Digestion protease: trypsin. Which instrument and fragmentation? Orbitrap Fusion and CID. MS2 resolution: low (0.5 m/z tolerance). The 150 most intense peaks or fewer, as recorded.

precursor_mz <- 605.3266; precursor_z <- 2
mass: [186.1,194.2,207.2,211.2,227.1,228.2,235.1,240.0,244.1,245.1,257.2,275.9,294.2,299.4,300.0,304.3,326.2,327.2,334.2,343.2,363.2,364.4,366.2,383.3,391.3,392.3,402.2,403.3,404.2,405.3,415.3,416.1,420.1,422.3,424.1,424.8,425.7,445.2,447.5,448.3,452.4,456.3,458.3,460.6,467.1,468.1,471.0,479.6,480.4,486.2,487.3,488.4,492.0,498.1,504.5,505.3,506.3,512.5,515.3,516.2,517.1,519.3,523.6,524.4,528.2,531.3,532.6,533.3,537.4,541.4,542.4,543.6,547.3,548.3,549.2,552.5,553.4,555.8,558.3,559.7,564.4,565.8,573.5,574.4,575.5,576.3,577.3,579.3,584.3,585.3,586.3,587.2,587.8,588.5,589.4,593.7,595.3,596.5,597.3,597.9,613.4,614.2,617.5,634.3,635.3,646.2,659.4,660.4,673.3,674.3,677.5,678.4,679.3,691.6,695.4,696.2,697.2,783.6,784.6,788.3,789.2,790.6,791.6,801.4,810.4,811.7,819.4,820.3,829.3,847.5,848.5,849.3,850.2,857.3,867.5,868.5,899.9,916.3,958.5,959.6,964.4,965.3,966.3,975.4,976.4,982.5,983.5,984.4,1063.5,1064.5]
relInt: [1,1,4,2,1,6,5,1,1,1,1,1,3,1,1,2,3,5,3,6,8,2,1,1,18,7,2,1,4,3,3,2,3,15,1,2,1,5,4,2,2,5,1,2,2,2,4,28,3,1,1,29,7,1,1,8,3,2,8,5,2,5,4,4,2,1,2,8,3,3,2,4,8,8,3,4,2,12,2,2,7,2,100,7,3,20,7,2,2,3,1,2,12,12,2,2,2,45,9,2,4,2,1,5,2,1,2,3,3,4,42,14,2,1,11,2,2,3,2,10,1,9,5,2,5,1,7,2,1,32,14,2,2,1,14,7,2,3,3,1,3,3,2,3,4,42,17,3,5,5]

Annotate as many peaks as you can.
294.2 y2 +M[Oxidation]K, 391.3 y3 +P, 519.3 y4 +K, 576.3 y5 +G, 677.5 y6 +T, 790.6 y7 +L, 847.5 y8 +G, 488.4 y9++ +Q, 235.1 b2 +YA, 363.2 b3 +Q, 533.3 b5 +GL, 634.3 b6 +T, 819.4 b8 +GK, 1063.5 b10 +PM[Oxidation], 660.4 y6-NH3, 402.2 b4-H2O, 515.3 b5-H2O, 673.3 b7-H2O, 674.3 b7-NH3, 207.2 a2, 505.3 a5, 596.5 p-H2O++, 577.3 y5 isotope, 635.3 b6 isotope, 678.4 y6 isotope, 791.6 y7 isotope, 820.3 b8 isotope, 848.5 y8 isotope

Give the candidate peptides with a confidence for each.
YAQGLTGKPM[Oxidation]K
Estimated confidence: 0.99